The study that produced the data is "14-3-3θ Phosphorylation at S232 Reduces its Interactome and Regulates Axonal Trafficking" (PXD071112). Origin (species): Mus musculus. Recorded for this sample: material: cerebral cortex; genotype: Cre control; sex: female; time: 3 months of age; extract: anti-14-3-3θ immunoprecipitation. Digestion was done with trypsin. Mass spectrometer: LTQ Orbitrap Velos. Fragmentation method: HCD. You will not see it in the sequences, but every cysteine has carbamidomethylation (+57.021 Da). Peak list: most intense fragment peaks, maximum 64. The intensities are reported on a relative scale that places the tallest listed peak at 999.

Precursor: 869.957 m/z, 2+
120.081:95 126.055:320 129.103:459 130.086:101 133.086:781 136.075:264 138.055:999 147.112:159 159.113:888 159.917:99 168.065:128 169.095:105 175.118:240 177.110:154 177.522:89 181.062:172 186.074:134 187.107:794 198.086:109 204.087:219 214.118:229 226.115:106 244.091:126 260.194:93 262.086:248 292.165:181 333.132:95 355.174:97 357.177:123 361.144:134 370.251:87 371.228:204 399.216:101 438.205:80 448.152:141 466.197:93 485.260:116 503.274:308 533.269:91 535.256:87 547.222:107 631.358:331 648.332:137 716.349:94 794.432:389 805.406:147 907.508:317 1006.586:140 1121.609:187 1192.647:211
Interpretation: SVVNM(ox)ADVIYKDQLK, probability 99%
Mods: oxidation on M5; Formula: C76H127N19O25S; Calculated monoisotopic mass: 1737.8971 Da; Intensity explained: 43%; Cleavages seen: 9 of 14; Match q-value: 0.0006; From protein: Disintegrin and metalloproteinase domain-containing protein 22 (Adam22, Q9R1V6); Residues: 266-280; Order taken from the database: S1-V2, V3-M5, Y10-K11, D12-Q13
Fragment ions: 147.112 is y_1 | 260.194 is y_2 | 503.274 is y_4 | 794.432 is y_6 | 907.508 is y_7 | 1006.586 is y_8 | 1121.609 is y_9 | 1192.647 is y_10 | 187.107 is b_2 | 129.103 is y_1-H2O | 130.086 is y_1-NH3 | 371.228 is y_3-NH3 | 485.260 is y_4-H2O | 169.095 is b_2-H2O | 159.113 is a_2 | 136.075 is Imm-Y